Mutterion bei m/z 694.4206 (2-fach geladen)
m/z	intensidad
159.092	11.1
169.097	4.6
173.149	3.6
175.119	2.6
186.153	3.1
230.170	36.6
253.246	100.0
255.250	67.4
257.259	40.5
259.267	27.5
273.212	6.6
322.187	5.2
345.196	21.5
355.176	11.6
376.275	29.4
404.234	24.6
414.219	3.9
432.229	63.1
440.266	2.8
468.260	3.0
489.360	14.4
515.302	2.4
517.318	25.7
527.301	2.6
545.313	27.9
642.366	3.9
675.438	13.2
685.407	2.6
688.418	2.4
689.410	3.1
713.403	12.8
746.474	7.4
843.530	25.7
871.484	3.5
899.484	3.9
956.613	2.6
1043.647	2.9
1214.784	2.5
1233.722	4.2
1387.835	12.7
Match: [TMT6plex]-DSIPAWIK[TMT6plex]
Posterior probability: 0.99
Also possible: nothing close
Modified residues: a TMT 6/10/11-plex tag on the N-terminus and a TMT 6/10/11-plex tag on K8
Elemental formula: C60[13C]8H108N12[15N]2O16
Precursor mass error: -0.7 ppm
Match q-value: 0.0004
Species: Pisum sativum
Residues whose order the peaks leave open: none
Peak assignments: b2 at 432.23, whole tag at 230.17, y1 at 376.28, b3 at 545.31, a3 at 517.32, y5 at 843.53, a2 at 404.23, b1 at 345.20, y2 at 489.36, y3 at 675.44, b5 at 713.40, precursor at 1387.84, int. PAW at 355.18, immonium W at 159.09, y4 at 746.47, int. PA at 169.10, b2-H2O at 414.22, b4 at 642.37, b6 at 899.48, a6 at 871.48, int. IPAW at 468.26, y7 at 1043.65, a5 at 685.41, b3-H2O at 527.30, y6 at 956.61

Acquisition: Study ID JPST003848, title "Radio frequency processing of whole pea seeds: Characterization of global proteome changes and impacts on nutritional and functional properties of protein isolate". Taxon: Lathyrus oleraceus subsp. oleraceus. Yellow pea seeds were treated with radio frequency processing and the protein isolate was analysed by TMT-labelled global proteomics. Runs are fractions of two TMT plexes; the mixed conditions are labelled within each run. Recorded for this sample: material: seed protein isolate. Peptides were produced with trypsin as the protease. Tandem mass spectra were obtained on Q Exactive.